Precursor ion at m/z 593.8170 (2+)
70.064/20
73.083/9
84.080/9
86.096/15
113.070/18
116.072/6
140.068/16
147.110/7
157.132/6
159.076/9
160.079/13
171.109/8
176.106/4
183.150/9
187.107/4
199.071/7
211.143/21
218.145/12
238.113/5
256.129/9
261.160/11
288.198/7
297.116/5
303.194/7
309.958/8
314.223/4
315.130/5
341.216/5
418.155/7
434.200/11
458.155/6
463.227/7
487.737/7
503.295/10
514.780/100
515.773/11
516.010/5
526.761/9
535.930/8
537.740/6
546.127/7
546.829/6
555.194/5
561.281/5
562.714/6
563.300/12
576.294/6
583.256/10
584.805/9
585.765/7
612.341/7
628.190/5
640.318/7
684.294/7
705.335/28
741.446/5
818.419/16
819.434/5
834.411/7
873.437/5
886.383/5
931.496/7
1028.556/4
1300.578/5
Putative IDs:
1. GTPLIQ[Deamidated]C[Carbamidomethyl]QIR, 0.95
Mods: deamidation on Q6 and carbamidomethylation on C7
Formula: C50H87N15O16S
Calculated mass: 1185.6176 Da
Precursor mass error: +1.6 ppm
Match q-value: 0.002
Protein: CBS domain-containing protein (cbs, I3R769)
Protein positions: 316-325
Taxon: Haloferax mediterranei
Precursor neutral mass: 1185.619 Da
Peak assignments:
| m/z | ion |
|---|---|
| 514.780 | y(8)²⁺ |
| 705.335 | y(5) |
| 70.064 | P immonium |
| 818.419 | y(6) |
| 86.096 | L/I immonium |
| 584.805 | precursor-H2O²⁺ |
| 256.129 | b(3) |
| 159.076 | b(2) |
| 931.496 | y(7) |
| 576.294 | y(4) |
| 1028.556 | y(8) |

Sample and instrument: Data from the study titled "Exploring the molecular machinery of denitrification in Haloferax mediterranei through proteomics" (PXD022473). This sample is of Haloferax mediterranei ATCC 33500 origin. Sample conditions: strain: R-4 (ATCC 33500); material: membrane fraction (detergent micelles); genotype: wild type; treatment: anaerobic with 50 mM nitrate (denitrifying); time: 6 days anaerobic incubation; medium: 20% salt water with 0.5% yeast extract; extract: Triton X-100 solubilised membrane proteins; method: reversed-phase peptide LC, positive ESI QTOF, Auto MS/MS. Cleaved with trypsin. Note that fragmentation was by CID.